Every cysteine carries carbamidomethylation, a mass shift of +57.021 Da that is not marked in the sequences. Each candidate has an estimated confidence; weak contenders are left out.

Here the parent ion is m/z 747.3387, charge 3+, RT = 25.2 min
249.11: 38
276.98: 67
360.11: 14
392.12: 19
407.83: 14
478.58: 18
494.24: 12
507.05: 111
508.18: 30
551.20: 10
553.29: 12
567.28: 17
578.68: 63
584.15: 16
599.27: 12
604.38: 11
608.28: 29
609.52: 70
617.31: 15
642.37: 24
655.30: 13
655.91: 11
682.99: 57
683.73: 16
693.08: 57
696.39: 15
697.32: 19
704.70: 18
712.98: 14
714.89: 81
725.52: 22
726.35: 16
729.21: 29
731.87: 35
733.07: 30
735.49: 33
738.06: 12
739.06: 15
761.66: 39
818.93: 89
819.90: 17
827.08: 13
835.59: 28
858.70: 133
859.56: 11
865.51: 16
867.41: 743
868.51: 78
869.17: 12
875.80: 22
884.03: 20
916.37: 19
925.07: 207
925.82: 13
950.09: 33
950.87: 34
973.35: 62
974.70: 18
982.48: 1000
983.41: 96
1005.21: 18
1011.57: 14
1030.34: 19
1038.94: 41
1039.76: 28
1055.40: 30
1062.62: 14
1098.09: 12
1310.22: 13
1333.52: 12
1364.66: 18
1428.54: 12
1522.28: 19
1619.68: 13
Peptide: YLDDPNGTFGGEETIHTM(+15.99)AR, 99%
Modified residues: oxidation on M18
Formula: C95H142N26O35S
Theoretical neutral mass: 2238.9852 Da
Error: +4.1 ppm
Source protein: Glycine betaine/proline transport system substrate-binding protein (C8U37_11060, A0A2T5IK12)
Organism: Trichococcus patagoniensis
Residues whose order the peaks leave open: G7-T8, G10-R20
Ion assignments: 982.48 y18++, 867.41 y16++, 925.07 y17++, 858.70 y16-H2O++ or y16-NH3++, 507.05 b4, 818.93 y15++, 609.52 y11++, 276.98 b2, 578.68 y16+++, 973.35 y18-H2O++, 682.99 y12++, 693.08 y19+++, 1038.94 y19++, 761.66 y14++, 249.11 a2, 508.18 b4 13C

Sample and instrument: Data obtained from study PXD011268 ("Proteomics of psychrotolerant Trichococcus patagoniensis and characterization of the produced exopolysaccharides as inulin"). Sample source (organism): Trichococcus patagoniensis. Recorded for this sample: strain: DSM 18806T; material: cells; treatment: growth at 0 °C; extract: French press lysate, in-gel tryptic digest; fraction: gel slice c. Digested with trypsin. Setup: LTQ Orbitrap, CID. Fragment tolerance: 0.5 m/z.